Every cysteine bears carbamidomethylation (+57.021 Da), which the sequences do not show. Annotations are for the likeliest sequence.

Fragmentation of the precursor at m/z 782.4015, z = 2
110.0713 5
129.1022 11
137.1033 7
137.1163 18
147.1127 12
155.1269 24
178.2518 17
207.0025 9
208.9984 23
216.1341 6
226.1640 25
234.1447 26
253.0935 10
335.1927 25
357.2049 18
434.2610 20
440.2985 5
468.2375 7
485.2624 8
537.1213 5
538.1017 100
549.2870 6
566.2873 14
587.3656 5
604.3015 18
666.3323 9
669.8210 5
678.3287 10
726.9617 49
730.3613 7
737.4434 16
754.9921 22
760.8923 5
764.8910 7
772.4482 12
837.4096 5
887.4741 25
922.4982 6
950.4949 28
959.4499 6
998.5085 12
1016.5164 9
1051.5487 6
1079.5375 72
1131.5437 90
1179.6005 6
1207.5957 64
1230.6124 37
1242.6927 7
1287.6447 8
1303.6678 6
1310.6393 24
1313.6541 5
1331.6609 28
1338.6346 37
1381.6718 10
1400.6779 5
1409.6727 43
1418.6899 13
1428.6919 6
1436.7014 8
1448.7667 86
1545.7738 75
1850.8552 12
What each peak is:
y1 155.1269
y2 226.1640
y3 357.2049
y4 485.2624
y9 998.5085
y13 1448.7667
b5 566.2873
b8 837.4096
b9 950.4949
b10 1079.5375
b11 1207.5957
b11^2 604.3015
b12 1338.6346
b12^2 669.8210
b13 1409.6727
y1-18 137.1163
y4-17 468.2375
a9 922.4982
a10 1051.5487
a11 1179.6005
a12 1310.6393
a13 1381.6718
Call: DNGIR(+10)PSSLEQMAK(+8) [confident]
Chemical formula: C51[13C]12H108N14[15N]6O23S | Calculated mass: 1562.7842 Da | Explained intensity: 41% | Cleavages seen: 8 of 13 | Taxon: Homo sapiens | Observed mass: 1562.788 Da

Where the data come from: The sample derives from Homo sapiens. Recorded for this sample: strain: Jurkat T cells with heavy-labelled Raji B cells; material: PD-1-OST affinity-purified complexes from cell lysate; extract: Strep-Tactin affinity purification. Protein cleavage by trypsin. MS/MS acquired on Orbitrap Fusion Lumos. Where isotope peaks gave a fragment's charge, it was converted to its singly charged m/z.